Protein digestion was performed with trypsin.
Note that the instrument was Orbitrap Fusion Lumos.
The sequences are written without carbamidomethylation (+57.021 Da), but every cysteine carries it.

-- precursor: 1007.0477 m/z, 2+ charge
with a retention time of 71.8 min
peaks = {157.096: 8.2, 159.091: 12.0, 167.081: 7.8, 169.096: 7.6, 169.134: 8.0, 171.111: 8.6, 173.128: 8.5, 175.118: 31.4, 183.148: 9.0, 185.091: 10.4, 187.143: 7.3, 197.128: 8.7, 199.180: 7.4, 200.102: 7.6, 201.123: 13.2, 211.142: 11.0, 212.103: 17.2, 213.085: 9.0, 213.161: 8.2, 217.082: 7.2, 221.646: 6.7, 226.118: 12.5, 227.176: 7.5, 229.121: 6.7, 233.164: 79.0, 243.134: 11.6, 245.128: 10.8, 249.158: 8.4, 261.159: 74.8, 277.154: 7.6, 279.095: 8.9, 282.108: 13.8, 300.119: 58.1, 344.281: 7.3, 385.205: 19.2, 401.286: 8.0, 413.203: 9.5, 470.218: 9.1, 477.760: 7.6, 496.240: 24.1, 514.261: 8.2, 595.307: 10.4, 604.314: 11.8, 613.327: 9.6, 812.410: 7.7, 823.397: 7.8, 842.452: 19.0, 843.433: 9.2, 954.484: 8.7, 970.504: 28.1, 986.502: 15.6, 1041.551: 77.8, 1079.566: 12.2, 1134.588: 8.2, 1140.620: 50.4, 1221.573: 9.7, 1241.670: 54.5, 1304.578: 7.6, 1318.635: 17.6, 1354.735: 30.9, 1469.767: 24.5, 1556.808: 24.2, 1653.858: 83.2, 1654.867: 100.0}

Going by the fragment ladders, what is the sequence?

With a charge of 2+, the precursor at m/z 1007.0477 amounts to 2012.081 Da as a neutral molecule.

y ladder (C-terminus first), start = water + proton (19.018):
y1 175.118: +156.100 = R
y3 401.286: +226.168 = maybe L/I + L/I
y ion 842.452: +441.166 = an unresolved gap
y ion 970.504: +128.052 = Q
y ion 1041.551: +71.047 = A
y ion 1140.620: +99.069 = V
y ion 1241.670: +101.050 = T
y ion 1354.735: +113.065 = L/I
y ion 1469.767: +115.032 = D
y ion 1556.808: +87.041 = S
y ion 1653.858: +97.050 = P
Last y ion to MH+: 359.23 = an unresolved gap

Combined: {359.23}PSDLTVAQ{441.166}{226.168}R. These steps give only the mass of each gap. L = Leu or Ile.

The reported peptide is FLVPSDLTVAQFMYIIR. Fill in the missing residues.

FLV weighs 359.221, for the gap of 359.23.
FMY weighs 441.172, for the gap of 441.166.
II weighs 226.168, for the gap of 226.168.
Total: 2012.081 Da calculated, 2012.081 Da from the precursor.

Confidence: confident, 99%
Peak assignments: 1654.867 is y14+ M+1; 1653.858 is y14+; 233.164 is a2+; 1041.551 is y8+; 261.159 is b2+; 300.119 is int(PSD); 1241.670 is y10+; 1140.620 is y9+; 175.118 is y1+; 1354.735 is y11+; 970.504 is y7+; 1469.767 is y12+; 1556.808 is y13+; 842.452 is y6+; 282.108 is int(PSD-H2O); 201.123 is int(TV); 185.091 is int(PS); 413.203 is int(PSDL); 197.128 is int(VP); 171.111 is int(VA); 173.128 is int(TV-CO); 249.158 is int(YI-CO); 157.096 is int(PS-CO); 169.134 is int(VP-CO); 401.286 is y3+; 167.081 is int(PS-H2O); 277.154 is int(YI); 200.102 is int(AQ); 227.176 is int(II); 199.180 is int(II-CO)